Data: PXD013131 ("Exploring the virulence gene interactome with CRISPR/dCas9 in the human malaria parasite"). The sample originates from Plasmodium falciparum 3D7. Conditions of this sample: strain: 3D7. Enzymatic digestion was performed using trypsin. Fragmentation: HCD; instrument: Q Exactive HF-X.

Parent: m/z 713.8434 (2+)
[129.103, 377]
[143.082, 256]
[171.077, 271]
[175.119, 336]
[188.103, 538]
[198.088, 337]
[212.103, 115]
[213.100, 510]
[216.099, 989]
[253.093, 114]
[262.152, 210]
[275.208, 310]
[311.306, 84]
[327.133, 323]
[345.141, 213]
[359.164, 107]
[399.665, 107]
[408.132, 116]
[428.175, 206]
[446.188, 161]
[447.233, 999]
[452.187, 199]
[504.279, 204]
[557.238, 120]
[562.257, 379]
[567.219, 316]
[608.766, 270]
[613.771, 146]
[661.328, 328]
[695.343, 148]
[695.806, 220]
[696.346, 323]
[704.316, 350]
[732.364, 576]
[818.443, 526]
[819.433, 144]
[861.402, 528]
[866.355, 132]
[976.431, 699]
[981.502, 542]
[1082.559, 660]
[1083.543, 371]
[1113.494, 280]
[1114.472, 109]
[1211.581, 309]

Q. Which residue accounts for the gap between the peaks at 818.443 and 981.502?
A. The spacing of 163.059 matches tyrosine (Y), whose residue mass is 163.063.

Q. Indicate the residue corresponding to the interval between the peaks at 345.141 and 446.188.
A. With a residue mass of 101.048, threonine (T) matches the gap of 101.047.

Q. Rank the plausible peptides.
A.
#1 NTETYTNVNDKK	0.99

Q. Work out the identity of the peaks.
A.
- y1-H2O+, 129.103
- a2+, 188.103
- b2-H2O+, 198.088
- b2+, 216.099
- y2+, 275.208
- b3-H2O+, 327.133
- b3+, 345.141
- b4-H2O+, 428.175
- b4+, 446.188
- y4+, 504.279
- y7+, 818.443
- y8+, 981.502
- y9+, 1082.559